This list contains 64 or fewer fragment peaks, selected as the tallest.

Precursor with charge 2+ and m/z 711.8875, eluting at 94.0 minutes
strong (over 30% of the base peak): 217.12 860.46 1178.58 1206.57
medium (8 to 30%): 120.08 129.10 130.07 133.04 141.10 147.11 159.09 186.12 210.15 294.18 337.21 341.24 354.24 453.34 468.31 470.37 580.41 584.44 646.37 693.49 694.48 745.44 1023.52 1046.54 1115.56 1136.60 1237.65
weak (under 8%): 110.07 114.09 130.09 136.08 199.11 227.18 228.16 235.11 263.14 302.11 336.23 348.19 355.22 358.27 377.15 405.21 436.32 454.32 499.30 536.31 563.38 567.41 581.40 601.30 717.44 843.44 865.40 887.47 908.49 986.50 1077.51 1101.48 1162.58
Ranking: {"K[+57.0215]TIDMLQIEFK": "25%", "[+57.0215]-KTIDMLQIEFK": "15%"}
The peaks do not settle the modification site.
Explained peaks (top candidate): 120.08 [immonium F], 1237.65 [y10], 1136.60 [y9], 294.18 [y2], 129.10 [y1-H2O], 1023.52 [y8], 147.11 [y1], 536.31 [y4], 887.47 [b7], 908.49 [y7], 130.09 [y1-NH3], 405.21 [y3-H2O]

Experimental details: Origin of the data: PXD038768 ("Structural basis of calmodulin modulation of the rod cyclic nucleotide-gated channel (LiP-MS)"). Organism of origin: Bos taurus. The sample: material: rod outer segment membranes. Proteolytic enzyme: trypsin. The instrument in this experiment was Orbitrap Exploris 480; ions were fragmented by HCD.